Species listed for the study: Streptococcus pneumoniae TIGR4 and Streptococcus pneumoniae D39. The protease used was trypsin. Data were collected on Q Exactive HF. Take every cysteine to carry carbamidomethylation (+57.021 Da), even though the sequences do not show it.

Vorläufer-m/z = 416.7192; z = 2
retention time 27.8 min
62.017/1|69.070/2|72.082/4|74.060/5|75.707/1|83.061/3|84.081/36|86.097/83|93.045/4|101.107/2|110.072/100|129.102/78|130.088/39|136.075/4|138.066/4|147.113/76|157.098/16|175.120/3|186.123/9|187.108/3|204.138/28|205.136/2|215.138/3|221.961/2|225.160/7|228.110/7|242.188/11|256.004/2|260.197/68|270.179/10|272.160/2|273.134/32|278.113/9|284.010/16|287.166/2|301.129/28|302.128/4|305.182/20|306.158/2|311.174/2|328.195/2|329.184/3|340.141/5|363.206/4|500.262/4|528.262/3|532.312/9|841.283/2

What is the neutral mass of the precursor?
It comes to 831.424 Da, via (m/z − 1.00728) × 2.

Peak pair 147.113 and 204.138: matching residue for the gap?
Gap: 57.025 | Match: glycine (G) | Residue mass: 57.021

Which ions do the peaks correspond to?
y1 (147.113); y2 (204.138); y3 (305.182); y6 (532.312); b2 (301.129); b5 (528.262); y1-H2O (129.102); y1-NH3 (130.088); y2-H2O (186.123); y2-NH3 (187.108); y3-H2O (287.166); b3-H2O (340.141); a2 (273.134); a5 (500.262); int LT (215.138); int GLT (272.160); int YGG (278.113); int GGLT (329.184); T immonium (74.060); K-NH3 immonium (84.081); L/I immonium (86.097); K immonium (101.107); H immonium (110.072); Y immonium (136.075)

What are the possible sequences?
HYGGLTGK
Certainty: 99%

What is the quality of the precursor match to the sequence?
The calculated m/z is 416.7192, so the error is -0.1 ppm.

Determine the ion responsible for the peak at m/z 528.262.
The identity of the m/z 528.262 peak is b5: the first 5 residues (HYGGL), charge 1+.